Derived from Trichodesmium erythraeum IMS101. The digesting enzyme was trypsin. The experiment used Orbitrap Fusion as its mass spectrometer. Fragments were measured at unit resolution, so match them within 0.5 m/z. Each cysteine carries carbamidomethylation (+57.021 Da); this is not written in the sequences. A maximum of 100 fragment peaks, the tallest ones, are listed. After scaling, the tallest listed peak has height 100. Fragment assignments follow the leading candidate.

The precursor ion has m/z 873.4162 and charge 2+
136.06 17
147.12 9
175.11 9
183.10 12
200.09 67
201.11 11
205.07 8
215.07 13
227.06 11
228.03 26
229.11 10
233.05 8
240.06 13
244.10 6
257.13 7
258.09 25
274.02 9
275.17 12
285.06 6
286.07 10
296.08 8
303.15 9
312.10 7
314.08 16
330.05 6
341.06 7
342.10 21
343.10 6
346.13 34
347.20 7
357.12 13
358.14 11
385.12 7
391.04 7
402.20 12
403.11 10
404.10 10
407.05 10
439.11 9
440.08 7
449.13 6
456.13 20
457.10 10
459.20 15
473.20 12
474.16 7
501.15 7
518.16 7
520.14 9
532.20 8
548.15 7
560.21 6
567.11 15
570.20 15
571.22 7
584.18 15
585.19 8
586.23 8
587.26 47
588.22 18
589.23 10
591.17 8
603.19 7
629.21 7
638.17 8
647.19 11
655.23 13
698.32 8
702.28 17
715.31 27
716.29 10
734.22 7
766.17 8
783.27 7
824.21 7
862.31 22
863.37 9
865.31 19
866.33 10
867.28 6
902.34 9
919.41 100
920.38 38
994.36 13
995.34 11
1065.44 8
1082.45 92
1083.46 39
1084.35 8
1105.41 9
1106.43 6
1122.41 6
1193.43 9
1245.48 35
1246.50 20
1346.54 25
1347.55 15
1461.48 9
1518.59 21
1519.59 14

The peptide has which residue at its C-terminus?
The residue is arginine (R).

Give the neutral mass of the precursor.
1744.818 Da, the result of (m/z minus 1.00728) times 2.

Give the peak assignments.
136.06 → imm. Y
175.11 → y1
200.09 → a2
228.03 → b2
257.13 → a3
286.07 → y2-NH3
303.15 → y2
385.12 → y3-NH3
402.20 → y3
473.20 → a5
501.15 → b5
570.20 → y5-NH3
571.22 → y5-NH3 M+1
587.26 → y5
588.22 → y5 M+1
647.19 → b6-NH3
698.32 → y6-NH3
715.31 → y6
716.29 → y6 M+1
862.31 → y7
863.37 → y7 M+1
902.34 → y8-NH3
919.41 → y8
920.38 → y8 M+1
1065.44 → y9-NH3
1082.45 → y9
1083.46 → y9 M+1
1245.48 → y10
1246.50 → y10 M+1
1346.54 → y11
1347.55 → y11 M+1
1461.48 → y12
1518.59 → y13
1519.59 → y13 M+1

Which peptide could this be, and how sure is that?
NLGDTYYGFQGQVQR
Confidence: 99%

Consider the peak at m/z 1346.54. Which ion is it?
m/z 1346.54 is assigned as y11, that is, the last 11 residues (TYYGFQGQVQR), charge 1+.

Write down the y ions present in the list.
y1, y2, y3, y5, y6, y7, y8, y9, y10, y11, y12 and y13.

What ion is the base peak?
The ion observed at m/z 919.41 is y8. It represents the last 8 residues (GFQGQVQR), charge 1+.